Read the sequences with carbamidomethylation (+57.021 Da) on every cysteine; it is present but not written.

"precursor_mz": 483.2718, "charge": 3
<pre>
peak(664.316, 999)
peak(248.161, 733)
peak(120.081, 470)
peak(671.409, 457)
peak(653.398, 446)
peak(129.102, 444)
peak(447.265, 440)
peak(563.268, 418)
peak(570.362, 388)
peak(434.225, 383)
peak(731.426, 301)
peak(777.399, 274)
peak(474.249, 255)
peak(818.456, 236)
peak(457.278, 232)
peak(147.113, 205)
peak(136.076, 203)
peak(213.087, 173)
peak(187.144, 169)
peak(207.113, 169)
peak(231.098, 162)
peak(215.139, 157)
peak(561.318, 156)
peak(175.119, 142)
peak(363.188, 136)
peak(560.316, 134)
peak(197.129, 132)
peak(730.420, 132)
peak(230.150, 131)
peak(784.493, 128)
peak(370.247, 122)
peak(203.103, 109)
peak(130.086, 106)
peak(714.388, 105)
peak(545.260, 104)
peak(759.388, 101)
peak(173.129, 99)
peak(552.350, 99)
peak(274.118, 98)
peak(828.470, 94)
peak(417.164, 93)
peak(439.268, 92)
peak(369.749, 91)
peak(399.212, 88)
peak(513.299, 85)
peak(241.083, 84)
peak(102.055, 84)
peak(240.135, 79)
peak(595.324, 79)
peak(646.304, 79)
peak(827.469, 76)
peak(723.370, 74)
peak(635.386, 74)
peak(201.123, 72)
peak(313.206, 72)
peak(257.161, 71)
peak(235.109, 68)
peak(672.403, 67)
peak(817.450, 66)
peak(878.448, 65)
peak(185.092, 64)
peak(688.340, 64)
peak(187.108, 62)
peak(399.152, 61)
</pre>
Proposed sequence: KQLSLTLTEADTK (very high)
Mods: none | Calculated mass: 1446.7930 Da | Matched intensity: 69% | Backbone bonds with an ion: 11 of 12 | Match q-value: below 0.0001 | Protein: Uncharacterized protein (KIW84_070403, A0A9D4VHR2) | Residues: 49-61
Peaks accounted for: 147.113 y1 +K, 248.161 y2 +T, 363.188 y3 +D, 434.225 y4 +A, 563.268 y5 +E, 664.316 y6 +T, 777.399 y7 +L, 878.448 y8 +T, 257.161 b2 +KQ, 370.247 b3 +L, 457.278 b4 +S, 570.362 b5 +L, 671.409 b6 +T, 784.493 b7 +L, 129.102 y1-H2O, 130.086 y1-NH3, 230.150 y2-H2O, 545.260 y5-H2O, 646.304 y6-H2O, 759.388 y7-H2O, 240.135 b2-NH3, 120.081 b2-H2O++, 439.268 b4-H2O, 552.350 b5-H2O, 653.398 b6-H2O, 173.129 internal LS-CO, 187.144 internal LT-CO, 197.129 internal LT-H2O, 201.123 internal LS, 203.103 internal TE-CO, 213.087 internal TE-H2O, 215.139 internal LT, 231.098 internal TE, 417.164 internal TEAD, 102.055 imm(E)

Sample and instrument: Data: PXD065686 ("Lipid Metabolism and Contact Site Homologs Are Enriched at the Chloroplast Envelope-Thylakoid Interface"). Sample from Lathyrus oleraceus. Sample conditions: material: chloroplast membrane fraction; extract: sucrose gradient membrane fraction, in-gel tryptic digest. Proteins were proteolysed with trypsin. The mass spectrometer used for acquisition was Orbitrap Eclipse.